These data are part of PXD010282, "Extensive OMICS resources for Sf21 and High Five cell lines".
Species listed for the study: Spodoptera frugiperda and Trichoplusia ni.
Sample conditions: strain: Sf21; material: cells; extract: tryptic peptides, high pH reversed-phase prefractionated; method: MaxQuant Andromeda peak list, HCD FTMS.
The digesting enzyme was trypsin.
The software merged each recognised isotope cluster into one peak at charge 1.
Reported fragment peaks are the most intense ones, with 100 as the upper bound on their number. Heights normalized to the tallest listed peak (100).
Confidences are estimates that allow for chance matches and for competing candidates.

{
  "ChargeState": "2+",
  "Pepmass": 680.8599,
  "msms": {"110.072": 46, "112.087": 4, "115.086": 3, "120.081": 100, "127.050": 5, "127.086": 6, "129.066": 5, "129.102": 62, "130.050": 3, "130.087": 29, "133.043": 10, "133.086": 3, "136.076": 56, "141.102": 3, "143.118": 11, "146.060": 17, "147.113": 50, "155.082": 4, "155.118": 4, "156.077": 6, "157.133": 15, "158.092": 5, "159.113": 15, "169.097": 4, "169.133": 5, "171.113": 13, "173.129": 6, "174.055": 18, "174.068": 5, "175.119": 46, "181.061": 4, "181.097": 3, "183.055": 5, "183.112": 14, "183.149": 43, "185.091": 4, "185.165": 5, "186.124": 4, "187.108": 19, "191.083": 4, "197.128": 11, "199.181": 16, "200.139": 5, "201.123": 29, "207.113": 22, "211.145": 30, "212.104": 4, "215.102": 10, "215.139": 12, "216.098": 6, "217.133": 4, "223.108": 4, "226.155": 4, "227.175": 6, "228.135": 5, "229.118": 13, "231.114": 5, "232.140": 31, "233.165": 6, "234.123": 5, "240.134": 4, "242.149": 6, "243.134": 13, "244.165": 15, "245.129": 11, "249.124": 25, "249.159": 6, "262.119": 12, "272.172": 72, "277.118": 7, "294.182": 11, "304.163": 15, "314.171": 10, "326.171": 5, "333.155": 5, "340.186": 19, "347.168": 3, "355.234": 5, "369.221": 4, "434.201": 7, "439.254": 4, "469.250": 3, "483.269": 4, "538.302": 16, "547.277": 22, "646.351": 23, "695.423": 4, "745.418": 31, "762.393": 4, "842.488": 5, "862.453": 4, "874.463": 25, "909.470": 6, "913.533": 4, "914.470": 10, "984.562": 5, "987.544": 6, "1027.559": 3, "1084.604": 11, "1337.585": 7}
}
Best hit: EFPLEVVLSN(deam)GR 98%
Modifications: deamidation on N10
Molecular formula: C61H97N15O20
Precursor error: +1.3 ppm
Explained intensity: 28%
Bonds covered: 10 of 11
Order not fixed by the main ion series: E1-F2
Identified fragments: 120.081 [Imm-F], 175.119 [y1], 745.418 [y7], 232.140 [y2], 874.463 [y8], 249.124 [a2], 646.351 [y6], 547.277 [y5], 340.186 [PLE internal], 1084.604 [y10], 277.118 [b2], 434.201 [y4], 987.544 [y9], 158.092 [y1-NH3], 439.254 [PLEV internal], 112.087 [Imm-R-NH3], 469.250 [b4-H2O], 347.168 [y3]